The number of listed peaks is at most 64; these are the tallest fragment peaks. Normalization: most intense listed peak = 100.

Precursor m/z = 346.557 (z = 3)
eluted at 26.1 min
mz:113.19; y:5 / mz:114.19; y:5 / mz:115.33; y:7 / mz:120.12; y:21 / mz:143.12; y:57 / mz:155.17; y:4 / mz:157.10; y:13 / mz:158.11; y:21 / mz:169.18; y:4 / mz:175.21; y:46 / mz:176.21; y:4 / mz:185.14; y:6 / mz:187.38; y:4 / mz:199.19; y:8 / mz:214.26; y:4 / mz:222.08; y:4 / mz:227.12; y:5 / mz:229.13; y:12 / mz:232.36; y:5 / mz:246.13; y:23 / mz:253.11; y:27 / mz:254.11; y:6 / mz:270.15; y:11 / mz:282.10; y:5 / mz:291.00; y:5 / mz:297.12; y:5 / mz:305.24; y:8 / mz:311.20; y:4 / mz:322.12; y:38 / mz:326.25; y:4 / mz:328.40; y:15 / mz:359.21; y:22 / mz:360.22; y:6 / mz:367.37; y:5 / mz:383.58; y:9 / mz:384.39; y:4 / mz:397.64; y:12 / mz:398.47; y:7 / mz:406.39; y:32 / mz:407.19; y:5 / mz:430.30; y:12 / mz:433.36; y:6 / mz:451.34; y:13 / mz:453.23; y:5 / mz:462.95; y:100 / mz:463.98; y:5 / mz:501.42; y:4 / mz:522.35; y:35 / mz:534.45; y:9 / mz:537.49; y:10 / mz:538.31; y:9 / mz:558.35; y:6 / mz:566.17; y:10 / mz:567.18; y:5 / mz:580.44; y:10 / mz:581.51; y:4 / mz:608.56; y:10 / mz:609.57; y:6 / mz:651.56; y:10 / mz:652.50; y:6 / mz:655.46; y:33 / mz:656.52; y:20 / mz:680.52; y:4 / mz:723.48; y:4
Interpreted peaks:
  175.21 y1
  246.13 y2
  359.21 y3
  430.30 y4
  501.42 y5
  558.35 y6
  655.46 y7
  328.40 y7^2+
  406.39 y8^2+
  462.95 y9^2+
  227.12 b2
  537.49 b5
  608.56 b6
  157.10 y1-18
  158.11 y1-17
  229.13 y2-17
  199.19 a2
  360.22 y3 13C
Plausible peptides:
* LLRPGAAIAR | firm, 99%
Formula: C46H84N16O11
Matched intensity: 46%
Stretches of unproven order: none

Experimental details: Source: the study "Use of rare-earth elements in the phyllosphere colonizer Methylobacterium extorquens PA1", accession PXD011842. The sample originates from Methylorubrum extorquens PA1. Recorded for this sample: strain: PA1; material: bacterial cells. Peptides were produced with trypsin as the protease. The mass spectrometer used was Orbitrap Fusion, with HCD as the fragmentation method. Fragment m/z values are accurate only to about 0.5.